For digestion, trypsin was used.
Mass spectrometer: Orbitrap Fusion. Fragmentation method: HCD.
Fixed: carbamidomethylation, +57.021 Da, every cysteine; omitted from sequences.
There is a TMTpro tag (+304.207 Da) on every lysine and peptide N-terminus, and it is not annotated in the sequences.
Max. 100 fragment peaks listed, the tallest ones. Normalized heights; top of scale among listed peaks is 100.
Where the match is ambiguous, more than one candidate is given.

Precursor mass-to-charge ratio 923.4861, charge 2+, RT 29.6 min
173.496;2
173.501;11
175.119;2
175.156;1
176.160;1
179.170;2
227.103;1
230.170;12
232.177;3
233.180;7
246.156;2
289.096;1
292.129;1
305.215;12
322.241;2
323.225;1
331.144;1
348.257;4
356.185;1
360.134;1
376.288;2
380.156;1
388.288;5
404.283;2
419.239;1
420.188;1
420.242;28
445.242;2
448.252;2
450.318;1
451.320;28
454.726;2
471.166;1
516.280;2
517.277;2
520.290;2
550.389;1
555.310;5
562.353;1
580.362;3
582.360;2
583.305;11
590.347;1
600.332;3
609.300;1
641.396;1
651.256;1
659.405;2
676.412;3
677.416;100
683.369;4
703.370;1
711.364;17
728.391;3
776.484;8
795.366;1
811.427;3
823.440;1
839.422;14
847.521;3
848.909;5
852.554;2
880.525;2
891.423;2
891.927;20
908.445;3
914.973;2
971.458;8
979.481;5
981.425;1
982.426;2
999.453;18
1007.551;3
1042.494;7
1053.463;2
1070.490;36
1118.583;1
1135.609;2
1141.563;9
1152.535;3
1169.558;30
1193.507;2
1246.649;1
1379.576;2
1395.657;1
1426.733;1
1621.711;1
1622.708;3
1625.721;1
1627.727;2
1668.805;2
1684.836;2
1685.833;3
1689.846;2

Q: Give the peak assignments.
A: 677.416 is y3; 1070.490 is b6; 1169.558 is b7; 420.242 is b1; 451.320 is y1; 999.453 is b5; 711.364 is b3; 839.422 is b4; 305.215 is cleaved tag; 583.305 is b2; 1141.563 is a7; 776.484 is y4; 971.458 is a5; 1042.494 is a6; 555.310 is a2; 683.369 is a3; 811.427 is a4; 1007.551 is y6; 847.521 is y5; 1152.535 is b7-NH3; 580.362 is y2; 914.973 is prec-NH3++; 982.426 is b5-NH3; 659.405 is y3-H2O; 1135.609 is y7; 1053.463 is b6-NH3; 562.353 is y2-H2O; 420.188 is internal YQQ; 1426.733 is y9; 227.103 is internal PE; 1395.657 is b9; 360.134 is internal QCA; 331.144 is internal CAV; 1246.649 is y8-NH3; 1118.583 is y7-NH3; 292.129 is internal YQ; 289.096 is internal QC

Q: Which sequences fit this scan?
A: DYQQCAVPEK [almost certain]

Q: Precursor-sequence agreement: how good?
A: The calculated m/z comes out at 923.4867, for an error of -0.6 ppm.

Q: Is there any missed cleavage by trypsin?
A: Zero.

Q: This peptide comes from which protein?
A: AMSH-like protease (Stambpl1, M0RA63), residues 107 to 116.